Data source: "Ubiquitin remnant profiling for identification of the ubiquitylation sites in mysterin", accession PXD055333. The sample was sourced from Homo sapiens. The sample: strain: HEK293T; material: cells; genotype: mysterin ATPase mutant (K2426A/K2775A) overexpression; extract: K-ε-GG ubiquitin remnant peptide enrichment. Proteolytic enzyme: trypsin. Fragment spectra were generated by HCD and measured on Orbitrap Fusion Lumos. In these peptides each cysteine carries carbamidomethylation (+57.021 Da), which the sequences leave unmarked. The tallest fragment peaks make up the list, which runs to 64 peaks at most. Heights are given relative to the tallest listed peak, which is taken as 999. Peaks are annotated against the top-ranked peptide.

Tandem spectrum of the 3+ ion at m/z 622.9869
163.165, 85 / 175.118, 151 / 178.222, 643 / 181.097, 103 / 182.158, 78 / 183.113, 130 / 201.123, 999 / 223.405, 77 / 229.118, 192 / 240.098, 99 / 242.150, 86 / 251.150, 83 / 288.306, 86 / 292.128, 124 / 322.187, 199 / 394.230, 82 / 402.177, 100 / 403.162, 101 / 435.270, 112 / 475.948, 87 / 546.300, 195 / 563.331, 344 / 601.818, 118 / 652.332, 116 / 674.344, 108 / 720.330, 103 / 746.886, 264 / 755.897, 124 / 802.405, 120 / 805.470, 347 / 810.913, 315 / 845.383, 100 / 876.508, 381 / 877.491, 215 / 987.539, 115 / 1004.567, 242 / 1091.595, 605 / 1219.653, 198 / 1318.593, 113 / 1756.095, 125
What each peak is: a2 = 201.123 | y8 = 1091.595 | y6 = 876.508 | y5 = 805.470 | y4 = 563.331 | y12-H2O^2 = 810.913 | y11-H2O^2 = 746.886 | y7 = 1004.567 | y2 = 322.187 | y9 = 1219.653 | y8^2 = 546.300 | b2 = 229.118 | y1 = 175.118 | int. QY = 292.128 | y11^2 = 755.897 | y9-NH3^2 = 601.818 | y7-NH3 = 987.539 | y3 = 435.270 | b7-H2O = 845.383 | int. LQ = 242.150
Proposed peptides:
1. DLQQYQSQAK[GG]QLFR (0.99)
Mods: a diglycine remnant of ubiquitin on K10
Molecular formula: C81H127N25O26
Theoretical neutral mass: 1865.9384 Da
Precursor mass error: +0.2 ppm
Explained intensity: 66%
Bonds covered: 11 of 13
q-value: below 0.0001
Protein's organism: Homo sapiens
Observed mass: 1865.939 Da
Order taken from the database: D1-L2, Q4-Y5